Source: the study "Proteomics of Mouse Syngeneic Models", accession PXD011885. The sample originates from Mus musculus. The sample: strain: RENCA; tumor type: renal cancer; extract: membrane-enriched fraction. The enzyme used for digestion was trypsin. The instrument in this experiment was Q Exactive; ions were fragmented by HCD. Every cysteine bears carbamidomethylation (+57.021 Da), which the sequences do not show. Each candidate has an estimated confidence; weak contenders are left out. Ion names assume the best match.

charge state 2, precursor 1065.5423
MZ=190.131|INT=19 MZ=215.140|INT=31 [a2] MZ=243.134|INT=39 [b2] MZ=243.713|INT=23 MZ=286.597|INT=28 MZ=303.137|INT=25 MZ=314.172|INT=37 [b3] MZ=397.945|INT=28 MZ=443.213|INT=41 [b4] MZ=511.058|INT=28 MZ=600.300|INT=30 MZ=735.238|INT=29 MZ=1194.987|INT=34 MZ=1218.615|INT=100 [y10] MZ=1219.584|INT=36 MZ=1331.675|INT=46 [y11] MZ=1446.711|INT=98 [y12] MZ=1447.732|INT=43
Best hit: IEAELQDICNDVLELLDK
Probability correct: 90%
Chemical formula: C91H152N22O34S
Calculated monoisotopic mass: 2129.0562 Da
Matched intensity: 55%
Bond coverage: 6 of 17
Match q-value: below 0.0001
Observed mass: 2129.070 Da
Stretches of unproven order: I1-E2, L5-Q6, C9-K18